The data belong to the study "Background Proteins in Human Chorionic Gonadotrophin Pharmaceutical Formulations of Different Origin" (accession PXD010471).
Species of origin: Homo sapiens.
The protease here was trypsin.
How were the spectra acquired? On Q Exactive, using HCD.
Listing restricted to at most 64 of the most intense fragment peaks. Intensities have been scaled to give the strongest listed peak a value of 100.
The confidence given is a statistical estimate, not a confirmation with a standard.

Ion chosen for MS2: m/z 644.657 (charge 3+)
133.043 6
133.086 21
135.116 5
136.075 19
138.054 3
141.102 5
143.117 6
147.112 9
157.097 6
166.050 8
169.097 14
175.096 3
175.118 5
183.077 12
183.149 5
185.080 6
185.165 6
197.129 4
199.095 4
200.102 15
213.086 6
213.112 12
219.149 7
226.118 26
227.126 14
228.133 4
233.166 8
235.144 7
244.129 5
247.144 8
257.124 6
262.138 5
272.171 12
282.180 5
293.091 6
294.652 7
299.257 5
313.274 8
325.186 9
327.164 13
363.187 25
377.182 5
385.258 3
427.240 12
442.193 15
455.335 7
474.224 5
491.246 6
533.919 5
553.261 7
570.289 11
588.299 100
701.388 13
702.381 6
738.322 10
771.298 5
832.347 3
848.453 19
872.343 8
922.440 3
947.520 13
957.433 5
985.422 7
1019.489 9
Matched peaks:
147.11 → y(1) +K
262.14 → y(2) +D
363.19 → y(3) +T
491.25 → y(4) +Q
588.30 → y(5) +P
294.65 → y(5)^2
701.39 → y(6) +L
848.45 → y(7) +F
947.52 → y(8) +V
200.10 → b(2) +AQ
257.12 → b(3) +G
771.30 → b(7)
872.34 → b(8) +T
985.42 → b(9) +I
244.13 → y(2)-H2O
474.22 → y(4)-NH3
570.29 → y(5)-H2O
922.44 → y(16)-NH3^2
183.08 → b(2)-NH3
957.43 → a(9)
219.15 → int(VF-CO)
226.12 → int(PQ)
247.14 → int(VF)
327.16 → int(PQT)
442.19 → int(PQTD)
Best hit: AQGFTEDTIVFLPQTDK + a sodium ion in place of a proton (+21.982 Da) (site open) [90%]
Precursor neutral mass: 1930.949 Da